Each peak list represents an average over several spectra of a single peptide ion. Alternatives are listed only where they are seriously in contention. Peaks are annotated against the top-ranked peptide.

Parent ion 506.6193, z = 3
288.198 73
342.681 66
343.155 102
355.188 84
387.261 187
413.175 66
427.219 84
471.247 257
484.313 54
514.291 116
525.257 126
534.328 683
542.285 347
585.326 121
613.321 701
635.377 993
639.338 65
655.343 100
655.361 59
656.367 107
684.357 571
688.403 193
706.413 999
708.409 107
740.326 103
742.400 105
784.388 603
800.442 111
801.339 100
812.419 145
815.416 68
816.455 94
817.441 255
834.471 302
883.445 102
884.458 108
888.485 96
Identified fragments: 288.198 is y2; 387.261 is y3; 534.328 is y4; 635.377 is y5; 706.413 is y6; 834.471 is y7; 471.247 is b4; 542.285 is b5; 613.321 is b6; 684.357 is b7; 342.681 is b7++; 812.419 is b8; 883.445 is b9; 688.403 is y6-H2O; 816.455 is y7-H2O; 817.441 is y7-NH3; 888.485 is y8-NH3; 525.257 is b5-NH3; 514.291 is a5; 585.326 is a6; 656.367 is a7; 343.155 is internal ENV; 884.458 is b9 iso1
Best match: KENVAAAQATFVIR 99%
Modifications: none
Calculated monoisotopic mass: 1516.8362 Da
Explained intensity: 80%
Bond coverage: 9 of 13
Order not shown by the fragments: K1-V4, I13-R14

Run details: organism=Zea mays. Fragmentation technique: CID.